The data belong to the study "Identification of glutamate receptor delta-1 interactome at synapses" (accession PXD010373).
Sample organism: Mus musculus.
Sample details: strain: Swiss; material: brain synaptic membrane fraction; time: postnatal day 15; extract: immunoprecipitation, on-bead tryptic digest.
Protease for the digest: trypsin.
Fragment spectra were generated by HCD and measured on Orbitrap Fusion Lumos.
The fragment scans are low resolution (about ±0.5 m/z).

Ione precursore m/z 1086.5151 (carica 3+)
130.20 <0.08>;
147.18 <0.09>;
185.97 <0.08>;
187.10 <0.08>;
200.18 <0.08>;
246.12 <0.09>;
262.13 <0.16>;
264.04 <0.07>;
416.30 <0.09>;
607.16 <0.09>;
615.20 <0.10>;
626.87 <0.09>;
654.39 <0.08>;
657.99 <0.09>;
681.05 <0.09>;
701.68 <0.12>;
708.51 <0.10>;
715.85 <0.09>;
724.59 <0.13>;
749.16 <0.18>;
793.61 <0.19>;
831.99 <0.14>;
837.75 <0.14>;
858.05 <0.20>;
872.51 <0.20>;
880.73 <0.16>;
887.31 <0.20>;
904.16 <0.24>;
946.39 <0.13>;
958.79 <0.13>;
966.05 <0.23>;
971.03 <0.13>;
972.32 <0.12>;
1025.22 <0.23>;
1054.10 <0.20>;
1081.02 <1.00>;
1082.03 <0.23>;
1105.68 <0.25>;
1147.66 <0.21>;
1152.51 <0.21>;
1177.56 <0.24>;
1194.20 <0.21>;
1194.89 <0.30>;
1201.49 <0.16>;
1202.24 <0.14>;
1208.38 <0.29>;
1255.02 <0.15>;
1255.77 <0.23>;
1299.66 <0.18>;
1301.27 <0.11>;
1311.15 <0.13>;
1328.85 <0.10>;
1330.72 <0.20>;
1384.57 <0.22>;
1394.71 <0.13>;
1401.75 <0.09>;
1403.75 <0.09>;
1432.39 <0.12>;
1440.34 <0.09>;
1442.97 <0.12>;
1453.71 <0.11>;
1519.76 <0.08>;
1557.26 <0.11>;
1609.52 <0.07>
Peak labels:
y1+ 147.18
y2+ 262.13
y5++ 246.12
y11+ 1177.56
y12++ 657.99
y13+ 1401.75
y15++ 793.61
y16++ 858.05
y24++ 1328.85
y26++ 1442.97
b15++ 872.51
b17++ 972.32
b19++ 1105.68
b21++ 1255.02
y1-NH3+ 130.20
y8+ or y14-H2O++ 749.16
Putative IDs:
1) LMEVEQDQRITAEEAISHEWISGNAASDK | 90%
Mods: none
Chemical formula: C137H217N39O51S
Calculated monoisotopic mass: 3256.5306 Da
Intensity explained: 23%
Bond coverage: 13 of 28
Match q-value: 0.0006
Protein: CaM kinase-like vesicle-associated protein (Camkv, Q3UHL1)
Organism: Mus musculus